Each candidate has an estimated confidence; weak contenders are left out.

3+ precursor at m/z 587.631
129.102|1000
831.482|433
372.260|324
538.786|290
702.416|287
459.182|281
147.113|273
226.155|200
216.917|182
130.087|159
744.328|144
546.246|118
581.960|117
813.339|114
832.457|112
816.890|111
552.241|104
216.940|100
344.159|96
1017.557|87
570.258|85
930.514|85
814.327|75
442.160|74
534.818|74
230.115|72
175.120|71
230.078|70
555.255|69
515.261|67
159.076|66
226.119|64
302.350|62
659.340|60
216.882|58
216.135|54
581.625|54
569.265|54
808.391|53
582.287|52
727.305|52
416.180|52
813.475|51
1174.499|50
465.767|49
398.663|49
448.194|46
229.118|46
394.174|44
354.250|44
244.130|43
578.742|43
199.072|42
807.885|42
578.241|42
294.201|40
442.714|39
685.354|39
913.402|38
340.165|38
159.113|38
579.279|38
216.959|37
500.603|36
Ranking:
1) KNNSANDSVEDSKPKK - 0.99
Modifications: none
Calculated monoisotopic mass: 1759.8701 Da
Cleavages seen: 9 of 15
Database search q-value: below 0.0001
Order not shown by the fragments: N2-S4, N6-D7, V9-E10, S12-K13, P14-K15
Interpreted peaks:
m/z 147.11: y1
m/z 372.26: y3
m/z 294.20: y5^2
m/z 702.42: y6
m/z 930.51: y8
m/z 465.77: y8^2
m/z 1017.56: y9
m/z 659.34: y12^2
m/z 816.89: y15^2
m/z 515.26: b5
m/z 744.33: b7
m/z 416.18: b8^2
m/z 1174.50: b11
m/z 807.89: b15^2
m/z 129.10: y1-18
m/z 130.09: y1-17
m/z 354.25: y3-18
m/z 808.39: y15-17^2
m/z 226.12: b2-17
m/z 340.17: b3-17
m/z 727.31: b7-17
m/z 813.34: b8-18
m/z 814.33: b8-17
m/z 913.40: b9-17
m/z 578.74: b11-18^2
m/z 581.63: parent-18^3
m/z 581.96: parent-17^3

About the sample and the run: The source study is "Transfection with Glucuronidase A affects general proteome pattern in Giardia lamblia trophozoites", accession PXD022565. The sample under study is from Giardia duodenalis assemblage B. Sample conditions: strain: WBC6; material: trophozoites; genotype: wild type (untransfected); medium: modified TYI-S-33. Protease for the digest: trypsin. Data were collected with HCD fragmentation on Q Exactive HF.